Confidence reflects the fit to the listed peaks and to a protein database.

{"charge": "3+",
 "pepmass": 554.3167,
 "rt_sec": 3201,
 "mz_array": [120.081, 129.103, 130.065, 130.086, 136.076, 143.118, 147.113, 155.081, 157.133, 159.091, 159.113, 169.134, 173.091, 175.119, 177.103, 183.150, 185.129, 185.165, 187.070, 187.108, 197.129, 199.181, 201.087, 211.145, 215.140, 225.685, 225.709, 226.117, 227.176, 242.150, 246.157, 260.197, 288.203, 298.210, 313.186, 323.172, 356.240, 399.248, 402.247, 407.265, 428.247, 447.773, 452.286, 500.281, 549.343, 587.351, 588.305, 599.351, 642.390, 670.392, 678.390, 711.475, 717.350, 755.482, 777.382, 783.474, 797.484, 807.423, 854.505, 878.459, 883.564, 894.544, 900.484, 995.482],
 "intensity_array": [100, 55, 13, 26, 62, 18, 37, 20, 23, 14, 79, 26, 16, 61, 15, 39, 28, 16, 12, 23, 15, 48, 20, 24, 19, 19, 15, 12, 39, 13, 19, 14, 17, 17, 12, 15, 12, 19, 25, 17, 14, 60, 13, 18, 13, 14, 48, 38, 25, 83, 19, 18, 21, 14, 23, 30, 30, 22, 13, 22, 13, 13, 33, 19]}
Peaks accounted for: 120.081 imm. F, 670.392 b6+, 129.103 y1-H2O+, 599.351 b5+, 147.113 y1+, 783.474 b7+, 130.086 y1-NH3+, 642.390 a6+, 878.459 y8+, 807.423 y7+, 678.390 y6+, 500.281 b4+, 407.265 y3+, 755.482 a7+, 260.197 y2+, 854.505 b8+, 549.343 y5+
Peptide call: RIETVALAEEAAFLK - 50%; RIETVAIAEEAAFLK - 50%
I/L variants: identical fragment masses.

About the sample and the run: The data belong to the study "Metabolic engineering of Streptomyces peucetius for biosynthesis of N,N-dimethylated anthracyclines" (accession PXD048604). The sample is from Streptomyces peucetius subsp. caesius. Proteolysis: trypsin. These are HCD spectra acquired on Q Exactive HF.